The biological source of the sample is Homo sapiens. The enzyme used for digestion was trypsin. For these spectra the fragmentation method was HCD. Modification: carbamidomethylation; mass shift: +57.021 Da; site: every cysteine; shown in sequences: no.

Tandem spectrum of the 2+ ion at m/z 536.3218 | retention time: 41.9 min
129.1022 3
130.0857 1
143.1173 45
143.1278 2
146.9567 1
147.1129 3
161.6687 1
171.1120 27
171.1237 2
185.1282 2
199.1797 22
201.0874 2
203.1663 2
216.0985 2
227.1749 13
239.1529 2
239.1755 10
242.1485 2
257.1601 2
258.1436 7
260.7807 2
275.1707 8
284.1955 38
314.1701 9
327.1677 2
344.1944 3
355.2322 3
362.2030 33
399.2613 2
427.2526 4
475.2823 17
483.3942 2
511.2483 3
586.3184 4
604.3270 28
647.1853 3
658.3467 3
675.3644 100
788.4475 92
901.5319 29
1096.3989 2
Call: GIILAEISQK
Estimated probability: 0.99
Next best: n/a
Chemical formula: C48H86N12O15 | Calculated mass: 1070.6336 Da | Mass error: -4.2 ppm | Intensity explained: 92% | Source protein: UPF0193 protein EVG1 (C22orf23, Q9BZE7) | Residues: 186-195 | Protein's organism: Homo sapiens | Precursor neutral mass: 1070.629 Da | Order taken from the database: G1-I2
Annotated peaks: y(1)-H2O 129.1022, y(1)-NH3 130.0857, a(2) 143.1173, y(1) 147.1129, b(2) 171.1120, int. LA 185.1282, int. II-CO 199.1797, int. AE 201.0874, int. SQ 216.0985, int. II 227.1749, y(2)-H2O 257.1601, y(2)-NH3 258.1436, y(2) 275.1707, b(3) 284.1955, int. LAE 314.1701, y(3)-H2O 344.1944, y(3) 362.2030, int. ILAE 427.2526, y(4) 475.2823, y(5)-H2O 586.3184, y(5) 604.3270, y(6) 675.3644, y(7) 788.4475, y(8) 901.5319